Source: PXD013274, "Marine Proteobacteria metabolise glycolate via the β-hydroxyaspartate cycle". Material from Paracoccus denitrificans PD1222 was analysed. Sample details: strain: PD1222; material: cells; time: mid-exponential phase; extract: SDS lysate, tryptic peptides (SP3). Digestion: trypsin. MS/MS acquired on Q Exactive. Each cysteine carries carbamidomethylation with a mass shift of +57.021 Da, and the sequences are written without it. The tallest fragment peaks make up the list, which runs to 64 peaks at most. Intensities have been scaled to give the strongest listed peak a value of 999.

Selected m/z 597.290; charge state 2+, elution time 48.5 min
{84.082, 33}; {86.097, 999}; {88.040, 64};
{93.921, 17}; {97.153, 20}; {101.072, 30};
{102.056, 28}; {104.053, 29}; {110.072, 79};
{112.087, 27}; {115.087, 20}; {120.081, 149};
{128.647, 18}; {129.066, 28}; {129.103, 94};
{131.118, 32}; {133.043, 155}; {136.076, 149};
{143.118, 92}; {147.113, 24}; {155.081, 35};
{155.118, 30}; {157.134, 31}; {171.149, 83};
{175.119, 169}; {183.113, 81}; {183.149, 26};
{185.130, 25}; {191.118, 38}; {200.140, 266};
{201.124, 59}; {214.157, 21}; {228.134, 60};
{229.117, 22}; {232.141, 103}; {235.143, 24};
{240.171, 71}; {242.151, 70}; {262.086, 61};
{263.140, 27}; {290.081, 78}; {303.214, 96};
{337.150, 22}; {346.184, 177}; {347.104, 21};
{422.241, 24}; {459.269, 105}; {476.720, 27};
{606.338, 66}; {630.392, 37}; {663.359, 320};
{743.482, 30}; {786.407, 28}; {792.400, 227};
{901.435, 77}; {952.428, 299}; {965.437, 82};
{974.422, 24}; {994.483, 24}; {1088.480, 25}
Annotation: y1 +R at 175.12 | y3 +GN at 346.18 | y4 +I at 459.27 | y5 +F at 606.34 | y6 +G at 663.36 | y7 +E at 792.40 | y8 +C at 952.43 | y8^2+ at 476.72 | b2 +AG at 129.07 | b3 +I at 242.15 | a2 at 101.07 | a3 at 214.16 | int CE-CO at 262.09 | int CE at 290.08 | int CEG at 347.10 | imm L/I at 86.10 | imm E at 102.06 | imm R-NH3 at 112.09 | imm F at 120.08 | imm C(cam) at 133.04
Call: AGICEGFIGNR (0.99)
Modified residues: only the fixed ones; Formula: C50H80N16O16S; Theoretical neutral mass: 1192.5659 Da; Matched intensity: 59%; Cleavages seen: 8 of 10; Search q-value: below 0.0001; Order not fixed by the main ion series: A1-G2, G9-N10